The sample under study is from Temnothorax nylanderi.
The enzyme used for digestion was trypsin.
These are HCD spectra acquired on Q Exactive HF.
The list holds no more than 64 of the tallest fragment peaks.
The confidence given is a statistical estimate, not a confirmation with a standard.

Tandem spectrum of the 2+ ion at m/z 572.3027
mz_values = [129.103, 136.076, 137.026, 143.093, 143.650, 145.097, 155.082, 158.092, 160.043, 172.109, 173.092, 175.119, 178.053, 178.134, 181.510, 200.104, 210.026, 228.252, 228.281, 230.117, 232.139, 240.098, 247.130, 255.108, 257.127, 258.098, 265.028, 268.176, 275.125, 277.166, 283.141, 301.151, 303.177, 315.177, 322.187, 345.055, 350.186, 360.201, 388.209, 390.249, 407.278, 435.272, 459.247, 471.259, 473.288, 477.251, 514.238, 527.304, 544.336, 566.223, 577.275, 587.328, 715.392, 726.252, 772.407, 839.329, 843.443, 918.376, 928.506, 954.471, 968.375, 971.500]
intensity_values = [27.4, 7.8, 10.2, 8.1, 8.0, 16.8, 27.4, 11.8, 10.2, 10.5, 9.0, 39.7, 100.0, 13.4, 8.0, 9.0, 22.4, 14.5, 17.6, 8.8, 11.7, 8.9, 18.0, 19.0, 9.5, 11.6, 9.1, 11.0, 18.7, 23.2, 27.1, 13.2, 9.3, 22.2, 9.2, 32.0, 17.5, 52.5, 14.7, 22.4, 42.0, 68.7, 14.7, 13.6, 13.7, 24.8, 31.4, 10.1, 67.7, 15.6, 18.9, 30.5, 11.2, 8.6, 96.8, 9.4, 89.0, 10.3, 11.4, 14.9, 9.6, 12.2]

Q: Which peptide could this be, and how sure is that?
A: ATQAGQNIGAGR
Probability correct: 90%

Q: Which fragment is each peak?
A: y8+ 772.407, y9+ 843.443, y4+ 360.201, y1+ 175.119, y6+ 587.328, b2-H2O+ 155.082, b3-H2O+ 283.141, a2+ 145.097, y10-NH3+ 954.471, y5+ 473.288, b3+ 301.151, y10+ 971.500, y1-NH3+ 158.092, y2+ 232.139, y7+ 715.392, int. QAG 257.127, y3+ 303.177, b2+ 173.092

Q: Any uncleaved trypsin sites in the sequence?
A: There are none.

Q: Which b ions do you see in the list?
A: b2 and b3.

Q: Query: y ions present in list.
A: y1, y2, y3, y4, y5, y6, y7, y8, y9 and y10.